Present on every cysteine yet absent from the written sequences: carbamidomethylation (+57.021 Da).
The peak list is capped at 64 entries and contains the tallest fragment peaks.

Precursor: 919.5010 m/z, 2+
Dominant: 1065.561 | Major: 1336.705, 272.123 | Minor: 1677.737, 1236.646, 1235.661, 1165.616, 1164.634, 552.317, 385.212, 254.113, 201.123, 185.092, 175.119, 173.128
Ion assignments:
1065.561 → y9+
1336.705 → y12+
272.123 → b3-H2O+
201.123 → int(SL)
175.119 → y1+
1235.661 → y11+
173.128 → int(SL-CO)
185.092 → b2-H2O+
385.212 → b4-H2O+
552.317 → y4+
1164.634 → y10+
Rank 1: TTSLVTAVPLSTDLYTR (0.90)
PTMs: none
Formula: C81H136N20O28
Calculated mass: 1836.9833 Da
Cleavages seen: 6 of 16
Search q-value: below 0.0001
Measured neutral mass: 1836.987 Da
Residues the ladder does not order: T1-V5, P9-D13, L14-T16

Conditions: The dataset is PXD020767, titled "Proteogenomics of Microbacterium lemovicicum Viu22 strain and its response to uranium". The origin of the sample is Microbacterium sp. LEw-1055. Digestion enzyme: trypsin. Measurements were performed with Q Exactive HF as the instrument.